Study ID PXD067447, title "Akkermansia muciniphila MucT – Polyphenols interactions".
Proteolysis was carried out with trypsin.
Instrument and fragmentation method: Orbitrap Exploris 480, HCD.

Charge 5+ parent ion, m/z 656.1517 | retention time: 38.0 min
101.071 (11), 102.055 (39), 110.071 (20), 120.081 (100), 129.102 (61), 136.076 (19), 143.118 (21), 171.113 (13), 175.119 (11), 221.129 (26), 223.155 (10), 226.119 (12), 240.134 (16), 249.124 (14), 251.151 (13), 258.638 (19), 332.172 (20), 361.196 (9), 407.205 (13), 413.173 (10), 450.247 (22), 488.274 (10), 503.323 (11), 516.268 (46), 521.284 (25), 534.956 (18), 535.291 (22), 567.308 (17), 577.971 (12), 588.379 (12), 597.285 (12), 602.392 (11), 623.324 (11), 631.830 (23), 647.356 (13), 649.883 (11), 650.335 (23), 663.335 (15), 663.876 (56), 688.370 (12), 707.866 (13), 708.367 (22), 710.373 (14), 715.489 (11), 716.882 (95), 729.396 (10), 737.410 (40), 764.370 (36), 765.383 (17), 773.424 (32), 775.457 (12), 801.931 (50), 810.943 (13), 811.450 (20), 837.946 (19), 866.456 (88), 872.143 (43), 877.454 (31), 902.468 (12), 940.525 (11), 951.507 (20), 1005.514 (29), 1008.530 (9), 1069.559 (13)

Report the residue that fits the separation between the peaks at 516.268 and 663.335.
A gap of 147.067 fits phenylalanine (F), residue mass 147.068.

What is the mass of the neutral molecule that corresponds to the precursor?
3275.722 Da. Working: subtract the proton mass 1.00728 from the m/z, then multiply by 5.

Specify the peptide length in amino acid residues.
Length: 27 residues.

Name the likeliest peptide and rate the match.
HIQHFPVRTPIFEELGIEKQINEAFQR (confidence 0.99)

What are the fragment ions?
175.119  y1
450.247  y3
521.284  y4
764.370  y6
877.454  y7
1005.514  y8
567.308  y9++
631.830  y10++
688.370  y11++
716.882  y12++
773.424  y13++
837.946  y14++
902.468  y15++
872.143  y22+++
251.151  b2
516.268  b4
258.638  b4++
663.335  b5
332.172  b5++
663.876  b11++
737.410  b12++
801.931  b13++
534.956  b13+++
866.456  b14++
577.971  b14+++
951.507  b16++
708.367  y12-NH3++
361.196  b3-H2O
223.155  a2
488.274  a4
143.118  int(LG-CO)
171.113  int(LG)
101.071  immonium Q
102.055  immonium E
110.071  immonium H
120.081  immonium F
535.291  b13+++ isotope

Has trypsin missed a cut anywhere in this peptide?
Count: 2. Location: after R8 and K19.

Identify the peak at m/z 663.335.
At m/z 663.335 the ion is b5, which denotes the first 5 residues (HIQHF), charge 1+.

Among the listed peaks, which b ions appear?
b2, b4, b5, b11, b12, b13, b14 and b16.

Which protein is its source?
Ribonuclease G (Amuc_0541, B2UP09), residues 268 to 294.